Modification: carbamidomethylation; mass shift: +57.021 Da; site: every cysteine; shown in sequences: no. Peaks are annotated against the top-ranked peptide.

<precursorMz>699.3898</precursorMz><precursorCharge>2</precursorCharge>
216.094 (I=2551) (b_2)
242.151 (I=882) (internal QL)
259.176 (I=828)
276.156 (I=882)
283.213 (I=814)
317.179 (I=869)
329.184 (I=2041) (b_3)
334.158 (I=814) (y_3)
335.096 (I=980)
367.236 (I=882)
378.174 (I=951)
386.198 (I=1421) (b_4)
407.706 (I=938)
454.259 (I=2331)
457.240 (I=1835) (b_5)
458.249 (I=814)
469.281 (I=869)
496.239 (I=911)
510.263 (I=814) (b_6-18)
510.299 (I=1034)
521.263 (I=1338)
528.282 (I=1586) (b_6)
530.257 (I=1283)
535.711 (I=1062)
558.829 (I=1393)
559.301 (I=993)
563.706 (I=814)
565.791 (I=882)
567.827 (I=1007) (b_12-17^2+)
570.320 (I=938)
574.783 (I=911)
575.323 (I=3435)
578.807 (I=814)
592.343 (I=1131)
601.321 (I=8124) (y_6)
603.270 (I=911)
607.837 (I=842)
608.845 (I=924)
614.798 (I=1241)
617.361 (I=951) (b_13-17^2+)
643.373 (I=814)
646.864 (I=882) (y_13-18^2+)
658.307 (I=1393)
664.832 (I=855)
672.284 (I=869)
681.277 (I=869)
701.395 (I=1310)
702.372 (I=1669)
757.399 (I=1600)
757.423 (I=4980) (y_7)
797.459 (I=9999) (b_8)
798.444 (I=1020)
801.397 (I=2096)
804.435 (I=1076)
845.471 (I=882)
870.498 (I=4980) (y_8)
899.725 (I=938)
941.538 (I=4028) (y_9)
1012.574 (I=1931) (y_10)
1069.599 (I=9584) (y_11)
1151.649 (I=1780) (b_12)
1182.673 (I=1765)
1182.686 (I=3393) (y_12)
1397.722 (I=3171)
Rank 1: SQLGAALRPGLSVE
P(correct): 99%
PTMs: none; Explained intensity: 55%; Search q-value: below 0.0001; Observed mass: 1396.765 Da; Specificity: one end was not made by the enzyme; Order taken from the database: S1-Q2, P9-L11, V13-E14

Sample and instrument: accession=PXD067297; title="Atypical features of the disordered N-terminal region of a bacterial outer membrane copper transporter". The analysed material came from Caulobacter vibrioides NA1000. Recorded for this sample: strain: NA1000; medium: PYE. Peptides were produced with trypsin as the protease. Spectra were acquired on timsTOF Pro.